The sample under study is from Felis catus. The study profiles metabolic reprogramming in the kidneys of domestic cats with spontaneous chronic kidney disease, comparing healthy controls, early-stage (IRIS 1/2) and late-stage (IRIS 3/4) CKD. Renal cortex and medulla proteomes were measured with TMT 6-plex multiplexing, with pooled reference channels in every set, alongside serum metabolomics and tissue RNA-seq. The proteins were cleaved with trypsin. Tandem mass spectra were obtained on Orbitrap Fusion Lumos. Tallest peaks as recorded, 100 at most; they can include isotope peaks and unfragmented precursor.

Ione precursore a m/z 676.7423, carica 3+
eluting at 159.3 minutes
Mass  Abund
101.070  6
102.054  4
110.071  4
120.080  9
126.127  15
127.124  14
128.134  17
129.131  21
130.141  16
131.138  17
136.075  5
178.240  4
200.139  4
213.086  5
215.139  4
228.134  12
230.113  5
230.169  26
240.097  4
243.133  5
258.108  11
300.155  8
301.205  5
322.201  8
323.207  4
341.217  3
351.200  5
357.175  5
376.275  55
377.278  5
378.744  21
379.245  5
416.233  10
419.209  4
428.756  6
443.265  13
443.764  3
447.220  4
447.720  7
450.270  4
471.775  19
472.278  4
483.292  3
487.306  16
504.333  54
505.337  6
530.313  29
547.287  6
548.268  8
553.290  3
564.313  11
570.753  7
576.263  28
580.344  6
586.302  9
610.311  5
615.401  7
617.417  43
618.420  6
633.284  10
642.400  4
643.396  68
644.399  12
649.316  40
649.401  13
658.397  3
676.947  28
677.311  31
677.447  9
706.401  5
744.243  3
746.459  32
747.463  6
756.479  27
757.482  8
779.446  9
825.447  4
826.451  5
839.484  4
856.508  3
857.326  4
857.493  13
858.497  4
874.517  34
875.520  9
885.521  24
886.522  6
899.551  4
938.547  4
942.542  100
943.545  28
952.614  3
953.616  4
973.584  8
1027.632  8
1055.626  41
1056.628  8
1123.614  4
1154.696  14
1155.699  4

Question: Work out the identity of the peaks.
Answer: y1 +K[TMT6plex] at 376.275, y2 +Q at 504.333, y3 +L at 617.417, y4 +E at 746.459, y5 +Q at 874.517, y6 +V at 973.584, b1 +[TMT6plex]-A at 301.205, b3 +TQ at 530.313, b4 +L at 643.396, b5 +L at 756.479, b6 +E at 885.521, b7 +G at 942.542, b8 +L at 1055.626, b9 +V at 1154.696, y2-NH3 at 487.306, y5-H2O at 856.508, y5-NH3 at 857.493, y5-H2O^2 at 428.756, a4 at 615.401, a8 at 1027.632, int(VQ-CO) at 200.139, int(LE-CO) at 215.139, int(VQ) at 228.134, int(TQ) at 230.113, int(QE-H2O) at 240.097, int(LE) at 243.133, int(QE) at 258.108, int(LEG) at 300.155, int(LVQ) at 341.217, int(VQE) at 357.175, Q immonium at 101.070, E immonium at 102.054, intact tag at 230.169, reporter at 126.127, reporter at 127.124, reporter at 128.134, reporter at 129.131, reporter at 130.141, reporter at 131.138, y1 13C at 377.278, y2 13C at 505.337, y3 13C at 618.420, b4 13C at 644.399, y4 13C at 747.463, b5 13C at 757.482, y5-NH3 13C at 858.497, y5 13C at 875.520, b6 13C at 886.522, b7 13C at 943.545, b8 13C at 1056.628, b9 13C at 1155.699

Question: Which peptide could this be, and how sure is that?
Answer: [TMT6plex]-ATQLLEGLVQELQK[TMT6plex]
Estimated confidence: 99%

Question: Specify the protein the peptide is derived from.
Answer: Signal transducer and activator of transcription (STAT5A, A0ABI7Z4B9), residues 57 to 70 (not unique: other genes encoding it, 1).

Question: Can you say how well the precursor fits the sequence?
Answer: The mass error is +0.9 ppm, as the calculated m/z is 676.7417.